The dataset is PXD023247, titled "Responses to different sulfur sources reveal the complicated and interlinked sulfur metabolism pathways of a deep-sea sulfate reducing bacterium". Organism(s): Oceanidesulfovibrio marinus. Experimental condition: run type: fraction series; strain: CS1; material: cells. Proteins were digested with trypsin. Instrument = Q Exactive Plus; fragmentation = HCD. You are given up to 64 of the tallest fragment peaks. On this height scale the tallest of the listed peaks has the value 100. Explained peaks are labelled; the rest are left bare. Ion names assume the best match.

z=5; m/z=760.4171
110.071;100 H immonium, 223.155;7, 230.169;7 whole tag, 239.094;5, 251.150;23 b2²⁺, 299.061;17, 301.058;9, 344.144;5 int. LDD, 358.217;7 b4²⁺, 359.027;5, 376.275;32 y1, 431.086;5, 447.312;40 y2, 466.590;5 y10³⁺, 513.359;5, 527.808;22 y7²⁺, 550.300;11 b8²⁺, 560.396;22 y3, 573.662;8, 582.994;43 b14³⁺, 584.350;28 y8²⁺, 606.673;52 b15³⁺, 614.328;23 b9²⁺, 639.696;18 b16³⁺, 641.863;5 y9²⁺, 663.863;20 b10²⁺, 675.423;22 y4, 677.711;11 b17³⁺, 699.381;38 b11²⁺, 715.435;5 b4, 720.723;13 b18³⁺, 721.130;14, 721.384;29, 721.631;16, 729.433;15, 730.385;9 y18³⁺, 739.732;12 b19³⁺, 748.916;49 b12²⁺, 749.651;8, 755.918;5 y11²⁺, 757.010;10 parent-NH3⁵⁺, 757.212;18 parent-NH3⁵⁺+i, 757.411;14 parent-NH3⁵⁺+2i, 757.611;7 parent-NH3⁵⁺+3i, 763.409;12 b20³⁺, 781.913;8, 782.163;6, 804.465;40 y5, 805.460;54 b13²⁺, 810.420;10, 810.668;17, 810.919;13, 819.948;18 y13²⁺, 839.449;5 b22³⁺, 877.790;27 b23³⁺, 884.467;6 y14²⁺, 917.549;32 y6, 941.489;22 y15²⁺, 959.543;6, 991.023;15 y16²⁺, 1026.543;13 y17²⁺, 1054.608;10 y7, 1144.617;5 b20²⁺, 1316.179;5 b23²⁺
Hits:
1) (+229.16)-RDTIPASEQVAVLHAVNEGALDDIHLEDIAK(+229.16) (near certain, 99%)
Modifications: a TMT 6/10/11-plex tag on the N-terminus and a TMT 6/10/11-plex tag on K31
Calculated mass: 3797.0365 Da
Mass error: +3.3 ppm
Intensity explained: 82%
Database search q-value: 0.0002
Precursor neutral mass: 3797.049 Da
Stretches of unproven order: R1-D2, T3-I4, P5-E8